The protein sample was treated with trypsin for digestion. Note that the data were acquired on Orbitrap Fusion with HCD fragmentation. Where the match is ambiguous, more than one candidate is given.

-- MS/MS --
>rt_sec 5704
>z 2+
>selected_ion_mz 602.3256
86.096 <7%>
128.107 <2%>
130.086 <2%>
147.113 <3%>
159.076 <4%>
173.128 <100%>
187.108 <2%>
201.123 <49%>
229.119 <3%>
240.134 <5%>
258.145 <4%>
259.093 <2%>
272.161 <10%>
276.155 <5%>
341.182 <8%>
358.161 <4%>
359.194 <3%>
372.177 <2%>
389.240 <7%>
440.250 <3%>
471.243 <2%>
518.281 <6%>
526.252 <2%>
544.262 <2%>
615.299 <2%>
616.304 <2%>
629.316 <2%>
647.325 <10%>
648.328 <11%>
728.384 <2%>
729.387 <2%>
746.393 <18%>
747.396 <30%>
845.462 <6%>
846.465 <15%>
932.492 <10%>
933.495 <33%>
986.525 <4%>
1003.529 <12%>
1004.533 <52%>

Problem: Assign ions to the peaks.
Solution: 147.113 y1, 276.155 y2, 389.240 y3, 518.281 y4, 647.325 y5, 746.393 y6, 845.462 y7, 932.492 y8, 1003.529 y9, 201.123 b2, 272.161 b3, 359.194 b4, 130.086 y1-17, 258.145 y2-18, 629.316 y5-18, 728.384 y6-18, 341.182 b4-18, 440.250 b5-18, 173.128 a2, 159.076 internal AS, 187.108 internal SV, 229.119 internal VE, 259.093 internal EE, 358.161 internal VEE, 372.177 internal EEL, 471.243 internal VEEL, 86.096 immonium L/I

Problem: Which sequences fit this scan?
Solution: SLASVVEELEK [99%]